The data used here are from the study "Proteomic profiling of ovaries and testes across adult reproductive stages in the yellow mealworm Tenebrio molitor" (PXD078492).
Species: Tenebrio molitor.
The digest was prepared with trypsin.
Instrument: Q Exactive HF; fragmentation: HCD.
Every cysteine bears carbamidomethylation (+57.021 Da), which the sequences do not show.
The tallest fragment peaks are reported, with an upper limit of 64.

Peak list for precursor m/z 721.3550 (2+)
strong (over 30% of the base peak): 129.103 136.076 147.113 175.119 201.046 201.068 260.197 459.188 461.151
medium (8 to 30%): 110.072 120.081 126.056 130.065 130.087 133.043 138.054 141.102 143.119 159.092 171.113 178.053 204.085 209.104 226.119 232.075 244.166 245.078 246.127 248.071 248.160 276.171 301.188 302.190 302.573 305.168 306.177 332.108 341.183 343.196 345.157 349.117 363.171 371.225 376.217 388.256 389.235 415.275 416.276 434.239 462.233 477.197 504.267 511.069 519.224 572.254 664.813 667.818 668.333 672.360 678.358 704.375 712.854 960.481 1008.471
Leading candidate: CLAHNGGQVAWTK
Certainty: 0.90
PTMs: only the fixed ones
Molecular formula: C62H96N20O18S
Precursor mass error: +1.5 ppm
Intensity explained: 23%
Backbone bonds with an ion: 5 of 12
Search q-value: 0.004
Protein: Transferrin-like domain-containing protein (GEV33_008718, A0A8J6LC27)
Residues: 526-538
Measured neutral mass: 1440.695 Da
Marked peaks:
110.072  H immonium
129.103  y1-18
130.087  y1-17
133.043  a1
147.113  y1
159.092  W immonium
246.127  a2
248.160  y2
345.157  b3
434.239  y3
712.854  precursor-17^2
960.481  y9
1008.471  b10